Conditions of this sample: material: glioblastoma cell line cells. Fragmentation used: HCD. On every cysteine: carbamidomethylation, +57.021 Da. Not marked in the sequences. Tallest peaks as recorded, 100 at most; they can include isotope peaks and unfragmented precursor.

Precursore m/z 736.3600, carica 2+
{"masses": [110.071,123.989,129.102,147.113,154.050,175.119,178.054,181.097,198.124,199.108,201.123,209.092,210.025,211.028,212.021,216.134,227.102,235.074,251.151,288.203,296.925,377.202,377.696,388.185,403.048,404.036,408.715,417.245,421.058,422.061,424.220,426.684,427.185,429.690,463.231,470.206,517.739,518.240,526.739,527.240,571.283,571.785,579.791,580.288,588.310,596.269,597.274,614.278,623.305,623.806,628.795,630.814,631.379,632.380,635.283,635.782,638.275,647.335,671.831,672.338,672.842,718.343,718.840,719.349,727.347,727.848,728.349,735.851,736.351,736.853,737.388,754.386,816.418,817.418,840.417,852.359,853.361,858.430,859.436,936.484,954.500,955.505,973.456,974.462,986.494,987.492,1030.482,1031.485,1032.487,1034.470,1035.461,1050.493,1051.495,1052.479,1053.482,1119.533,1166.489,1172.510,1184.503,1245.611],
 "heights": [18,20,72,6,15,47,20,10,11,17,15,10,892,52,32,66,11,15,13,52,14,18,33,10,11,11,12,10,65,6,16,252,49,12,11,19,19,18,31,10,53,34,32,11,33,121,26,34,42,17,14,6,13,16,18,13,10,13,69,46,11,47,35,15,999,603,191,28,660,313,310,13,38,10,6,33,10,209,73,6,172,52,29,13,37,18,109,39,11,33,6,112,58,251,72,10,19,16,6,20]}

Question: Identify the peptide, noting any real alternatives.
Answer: EPSKGDPNTEEIR (prob. 99%)

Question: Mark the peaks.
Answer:
727.347: p-H2O(2+)
736.351: p(2+)
727.848: p-H2O(2+) isotope
736.853: p(2+) isotope
858.430: y(7)
728.349: p-H2O(2+) 2nd isotope
596.269: b(6)-H2O
1030.482: y(9)
859.436: y(7) isotope
671.831: y(12)(2+)
216.134: internal SK
571.283: y(10)-NH3(2+)
288.203: y(2)
175.119: y(1)
672.338: y(12)(2+) isotope
623.305: y(11)(2+)
1031.485: y(9) isotope
614.278: b(6)
571.785: y(10)-NH3(2+) isotope
579.791: y(10)(2+)
973.456: y(8)
597.274: b(6)-H2O isotope
1245.611: y(11)
1166.489: b(11)-H2O
199.108: a(2)
623.806: y(11)(2+) isotope
424.220: b(4)-H2O
974.462: y(8) isotope
647.335: y(5)
580.288: y(10)(2+) isotope
227.102: b(2)
1032.487: y(9) 2nd isotope
672.842: y(12)(2+) 2nd isotope
198.124: internal SK-H2O
388.185: internal SKGD
209.092: b(2)-H2O
417.245: y(3)
840.417: y(7)-H2O
1184.503: b(11)

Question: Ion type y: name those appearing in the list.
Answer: y1, y2, y3, y5, y7, y8, y9, y10, y11 and y12.

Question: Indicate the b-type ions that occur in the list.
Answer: b2, b6 and b11.

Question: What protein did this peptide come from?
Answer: Alpha-taxilin (TXLNA, P40222), residues 134 to 146.